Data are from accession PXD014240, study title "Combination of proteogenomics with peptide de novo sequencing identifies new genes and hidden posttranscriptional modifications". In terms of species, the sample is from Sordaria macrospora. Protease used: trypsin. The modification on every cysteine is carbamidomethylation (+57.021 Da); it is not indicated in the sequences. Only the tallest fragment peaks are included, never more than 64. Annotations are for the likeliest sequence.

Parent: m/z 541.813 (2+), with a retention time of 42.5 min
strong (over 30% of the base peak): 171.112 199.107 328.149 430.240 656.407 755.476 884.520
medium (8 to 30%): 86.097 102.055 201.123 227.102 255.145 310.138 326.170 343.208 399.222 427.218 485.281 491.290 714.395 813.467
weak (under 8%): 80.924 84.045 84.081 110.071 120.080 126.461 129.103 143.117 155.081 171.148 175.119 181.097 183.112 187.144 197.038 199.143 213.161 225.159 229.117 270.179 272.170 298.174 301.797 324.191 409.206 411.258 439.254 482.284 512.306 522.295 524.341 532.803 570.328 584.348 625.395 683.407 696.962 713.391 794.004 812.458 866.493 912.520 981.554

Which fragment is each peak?
175.12 -> y1; 272.17 -> y2; 343.21 -> y3; 430.24 -> y4; 656.41 -> y6; 755.48 -> y7; 884.52 -> y8; 491.29 -> y9(2+); 199.11 -> b2; 328.15 -> b3; 427.22 -> b4; 255.15 -> y2-17; 482.28 -> y9-18(2+); 181.10 -> b2-18; 310.14 -> b3-18; 409.21 -> b4-18; 522.30 -> b5-18; 171.11 -> a2; 399.22 -> a4; 532.80 -> parent-18(2+); 183.11 -> internal LS-18; 201.12 -> internal LS; 213.16 -> internal VL; 227.10 -> internal PE; 229.12 -> internal EV; 326.17 -> internal PEV; 439.25 -> internal PEVL; 84.05 -> immonium E-18; 86.10 -> immonium L/I; 102.06 -> immonium E

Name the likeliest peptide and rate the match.
1. TPEVLLSAPR (99%)

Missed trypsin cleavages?
No missed cleavages.

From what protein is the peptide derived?
Dipeptidyl-peptidase V (SMACR_04565, A0A8S9A5Q7), residues 47 to 56.

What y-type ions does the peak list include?
y1, y2, y3, y4, y6, y7, y8 and y9.

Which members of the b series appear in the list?
b2, b3 and b4.